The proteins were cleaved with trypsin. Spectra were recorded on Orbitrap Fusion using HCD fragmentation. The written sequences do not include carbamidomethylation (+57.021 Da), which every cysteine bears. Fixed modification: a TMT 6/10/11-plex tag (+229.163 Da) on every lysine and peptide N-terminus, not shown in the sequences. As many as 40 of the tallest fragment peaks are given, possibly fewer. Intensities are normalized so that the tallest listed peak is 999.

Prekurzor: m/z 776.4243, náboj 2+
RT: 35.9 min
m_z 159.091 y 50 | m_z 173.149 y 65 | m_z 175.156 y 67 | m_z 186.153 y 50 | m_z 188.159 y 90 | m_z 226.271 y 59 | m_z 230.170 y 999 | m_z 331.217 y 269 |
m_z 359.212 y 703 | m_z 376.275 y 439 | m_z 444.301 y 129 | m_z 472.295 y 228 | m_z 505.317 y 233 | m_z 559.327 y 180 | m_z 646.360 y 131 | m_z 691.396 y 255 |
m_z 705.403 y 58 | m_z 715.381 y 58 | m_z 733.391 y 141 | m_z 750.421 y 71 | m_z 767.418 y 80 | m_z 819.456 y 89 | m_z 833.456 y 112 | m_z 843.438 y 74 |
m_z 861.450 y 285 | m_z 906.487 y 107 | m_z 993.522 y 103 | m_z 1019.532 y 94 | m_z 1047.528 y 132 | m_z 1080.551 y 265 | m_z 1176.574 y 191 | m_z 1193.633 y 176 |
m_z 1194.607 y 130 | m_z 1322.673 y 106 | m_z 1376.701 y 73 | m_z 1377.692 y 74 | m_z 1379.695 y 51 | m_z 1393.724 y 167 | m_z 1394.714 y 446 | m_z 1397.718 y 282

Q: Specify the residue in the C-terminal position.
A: Residue: lysine (K).

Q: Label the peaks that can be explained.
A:
mz,ion
159.091,immonium W
230.170,cleaved tag
331.217,a1+
359.212,b1+
376.275,y1+
444.301,a2+
472.295,b2+
505.317,y2+
559.327,b3+
646.360,b4+
691.396,y3+
715.381,b5-H2O+
733.391,b5+
767.418,precursor-H2O++
819.456,y4+
833.456,a6+
843.438,b6-H2O+
861.450,b6+
906.487,y5+
993.522,y6+
1019.532,a7+
1047.528,b7+
1080.551,y7+
1176.574,b8+
1193.633,y8+

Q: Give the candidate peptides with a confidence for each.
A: EISSSQWEK, 0.99

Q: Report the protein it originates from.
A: Origin recognition complex subunit 5 (ORC5, O43913), residues 272 to 280.

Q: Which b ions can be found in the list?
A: b1, b2, b3, b4, b5, b6, b7 and b8.